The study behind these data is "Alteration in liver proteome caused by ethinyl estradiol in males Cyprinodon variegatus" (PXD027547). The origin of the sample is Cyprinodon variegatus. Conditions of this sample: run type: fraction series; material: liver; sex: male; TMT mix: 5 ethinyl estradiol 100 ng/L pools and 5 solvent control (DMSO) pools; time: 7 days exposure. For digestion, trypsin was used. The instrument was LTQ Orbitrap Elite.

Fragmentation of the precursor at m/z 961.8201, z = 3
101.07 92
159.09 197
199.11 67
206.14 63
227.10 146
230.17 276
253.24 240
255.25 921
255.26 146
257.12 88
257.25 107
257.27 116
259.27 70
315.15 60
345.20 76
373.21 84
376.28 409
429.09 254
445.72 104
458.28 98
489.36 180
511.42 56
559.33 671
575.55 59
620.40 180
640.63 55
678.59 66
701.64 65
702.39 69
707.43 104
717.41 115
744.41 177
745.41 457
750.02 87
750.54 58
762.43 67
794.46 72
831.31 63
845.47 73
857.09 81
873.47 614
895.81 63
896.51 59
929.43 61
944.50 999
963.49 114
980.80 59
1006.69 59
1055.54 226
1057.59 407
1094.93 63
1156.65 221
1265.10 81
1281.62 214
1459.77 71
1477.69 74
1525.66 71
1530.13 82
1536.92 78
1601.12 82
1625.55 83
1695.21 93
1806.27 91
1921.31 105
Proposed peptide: (+229.16)-DLTWQALVQC(+57.02)GTPEC(+57.02)TSSMLK(+229.16)
ID confidence: 0.99
Other possibilities: n/a
Modifications: a TMT 6/10/11-plex tag on the N-terminus, carbamidomethylation on C10, carbamidomethylation on C15 and a TMT 6/10/11-plex tag on K21
Calculated mass: 2882.4382 Da
Share of listed intensity explained: 57%
Bond coverage: 15 of 20
Protein match: Vitellogenin domain-containing protein (A0A3Q2C9I7)
Residues: 364-384
Precursor neutral mass: 2882.438 Da
Fragment matches: imm Q at 101.07, imm W at 159.09, internal TP at 199.11, internal PE at 227.10, whole tag at 230.17, internal WQ at 315.15, b1 at 345.20, y1 at 376.28, b2 at 458.28, y2 at 489.36, b3 at 559.33, y3 at 620.40, y4 at 707.43, a4 at 717.41, b4 at 745.41, y5 at 794.46, a5 at 845.47, b5 at 873.47, b6 at 944.50, y7 at 1055.54, b7 at 1057.59, b8 at 1156.65, y9 at 1281.62